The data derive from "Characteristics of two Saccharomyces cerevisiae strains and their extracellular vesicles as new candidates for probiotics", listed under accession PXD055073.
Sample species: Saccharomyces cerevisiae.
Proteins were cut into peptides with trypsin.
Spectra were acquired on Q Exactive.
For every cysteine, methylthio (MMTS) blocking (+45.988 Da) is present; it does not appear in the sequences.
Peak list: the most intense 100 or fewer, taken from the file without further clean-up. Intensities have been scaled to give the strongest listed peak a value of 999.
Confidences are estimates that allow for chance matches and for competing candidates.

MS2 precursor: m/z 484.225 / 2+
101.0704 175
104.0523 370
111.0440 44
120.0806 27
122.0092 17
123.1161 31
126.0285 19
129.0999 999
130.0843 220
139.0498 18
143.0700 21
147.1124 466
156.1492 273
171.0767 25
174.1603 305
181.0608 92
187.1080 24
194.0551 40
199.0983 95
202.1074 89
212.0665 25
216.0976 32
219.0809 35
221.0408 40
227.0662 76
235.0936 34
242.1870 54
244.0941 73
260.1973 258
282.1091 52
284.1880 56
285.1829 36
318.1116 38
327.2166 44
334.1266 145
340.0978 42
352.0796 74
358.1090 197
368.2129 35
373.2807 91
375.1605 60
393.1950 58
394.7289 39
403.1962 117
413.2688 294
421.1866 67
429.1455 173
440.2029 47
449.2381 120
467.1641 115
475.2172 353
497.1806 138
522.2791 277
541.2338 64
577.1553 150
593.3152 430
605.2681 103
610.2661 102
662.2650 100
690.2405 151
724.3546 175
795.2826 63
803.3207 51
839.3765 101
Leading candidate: QDMACLLK (confident)
Modifications: only the fixed ones | Chemical formula: C39H70N10O12S3 | Matched intensity: 51% | Cleavages seen: 7 of 7 | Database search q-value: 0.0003 | Precursor neutral mass: 966.435 Da | Residues the ladder does not order: none
Peak identities: a(1) 101.0704, imm. M 104.0523, y(1)-NH3 130.0843, y(1) 147.1124, a(2) 216.0976, AC internal 221.0408, b(2)-NH3 227.0662, y(2)-H2O 242.1870, b(2) 244.0941, y(2) 260.1973, DMA internal 318.1116, ACL internal 334.1266, MAC internal 352.0796, b(3)-NH3 358.1090, y(3) 373.2807, b(4)-NH3 429.1455, prec-H2O^2+ 475.2172, y(4) 522.2791, b(5)-H2O 577.1553, y(5) 593.3152, b(6)-H2O 690.2405, y(6) 724.3546, b(7)-H2O 803.3207, y(7) 839.3765